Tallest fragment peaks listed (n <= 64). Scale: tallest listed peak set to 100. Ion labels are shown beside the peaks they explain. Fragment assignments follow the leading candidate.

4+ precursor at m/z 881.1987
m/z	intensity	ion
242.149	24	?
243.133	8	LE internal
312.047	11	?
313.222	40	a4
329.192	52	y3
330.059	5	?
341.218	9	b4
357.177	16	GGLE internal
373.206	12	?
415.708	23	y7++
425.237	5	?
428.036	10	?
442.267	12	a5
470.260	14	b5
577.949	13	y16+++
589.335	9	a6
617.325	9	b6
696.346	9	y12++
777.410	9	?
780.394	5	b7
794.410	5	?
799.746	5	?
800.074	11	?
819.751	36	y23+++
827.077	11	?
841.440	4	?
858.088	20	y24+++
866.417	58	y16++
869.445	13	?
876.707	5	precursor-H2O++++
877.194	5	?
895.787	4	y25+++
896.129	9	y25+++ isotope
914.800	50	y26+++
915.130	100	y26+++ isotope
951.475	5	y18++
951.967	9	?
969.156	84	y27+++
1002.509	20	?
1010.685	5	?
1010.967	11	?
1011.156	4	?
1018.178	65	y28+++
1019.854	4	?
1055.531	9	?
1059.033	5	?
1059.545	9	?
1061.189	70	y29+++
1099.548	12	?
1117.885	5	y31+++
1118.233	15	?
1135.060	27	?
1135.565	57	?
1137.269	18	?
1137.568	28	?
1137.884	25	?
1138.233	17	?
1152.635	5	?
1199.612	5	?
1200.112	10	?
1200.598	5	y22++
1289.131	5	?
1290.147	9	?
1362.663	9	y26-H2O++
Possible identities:
#1 LGGLEFYGLDGQRITAVPGGEIYAVDTREDGPR, 0.90
Calculated monoisotopic mass: 3520.7587 Da
Matched intensity: 63%
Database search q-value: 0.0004
Source protein: Myo-inositol-hexaphosphate 3-phosphohydrolase (CCNA_01353, A0A0H3C7P7)
Residues: 65-97
Observed mass: 3520.766 Da
Order not fixed by the main ion series: L1-G2, G3-L4, Q12-T15, A16-V17, P18-E21, I22-D26, T27-D30, G31-R33

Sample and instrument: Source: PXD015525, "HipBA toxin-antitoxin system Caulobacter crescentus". Sampled organism(s): Caulobacter vibrioides NA1000. Conditions of this sample: strain: NA1000; material: cells; genotype: wild type; time: exponential phase; medium: PYE; extract: SCX fraction, IMAC phosphopeptide enrichment. The protease here was trypsin. The measurements used Q Exactive as the mass spectrometer and HCD for fragmentation.